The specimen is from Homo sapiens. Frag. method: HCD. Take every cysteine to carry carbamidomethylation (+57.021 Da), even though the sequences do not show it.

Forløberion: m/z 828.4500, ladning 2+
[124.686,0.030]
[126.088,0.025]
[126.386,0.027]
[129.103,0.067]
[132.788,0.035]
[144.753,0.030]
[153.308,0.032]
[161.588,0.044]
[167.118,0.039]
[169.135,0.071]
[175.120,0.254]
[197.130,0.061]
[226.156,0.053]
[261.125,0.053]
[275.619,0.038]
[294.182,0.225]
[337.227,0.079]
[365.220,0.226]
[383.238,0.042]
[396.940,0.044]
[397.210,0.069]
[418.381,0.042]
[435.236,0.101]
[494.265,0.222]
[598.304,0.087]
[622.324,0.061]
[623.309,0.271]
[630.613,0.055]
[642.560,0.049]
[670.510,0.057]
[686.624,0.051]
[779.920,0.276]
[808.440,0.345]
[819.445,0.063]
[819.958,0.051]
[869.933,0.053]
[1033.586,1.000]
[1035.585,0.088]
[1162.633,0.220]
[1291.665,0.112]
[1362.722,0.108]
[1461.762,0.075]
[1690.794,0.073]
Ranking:
1) PPVAEQ(+0.98)PKPLYPYR (confidence 0.99)
Modified residues: deamidation on Q6 | Calculated mass: 1654.8719 Da | Mass error: +8.2 ppm | Explained intensity: 80% | Protein match: Centrosomal protein of 76 kDa (CEP76, Q8TAP6) | Protein positions: 441-454
Annotation: {"167.118": "a2", "169.135": "int. PV-CO", "175.120": "y1", "197.130": "int. PV", "226.156": "int. PK", "261.125": "int. YP", "294.182": "b3", "337.227": "a4", "365.220": "b4", "397.210": "int. PVAE", "435.236": "y3", "494.265": "b5", "598.304": "y4", "623.309": "b6", "779.920": "y13++", "808.440": "y6", "819.445": "prec-H2O++", "1033.586": "y8", "1162.633": "y9", "1291.665": "y10", "1362.722": "y11", "1461.762": "y12"}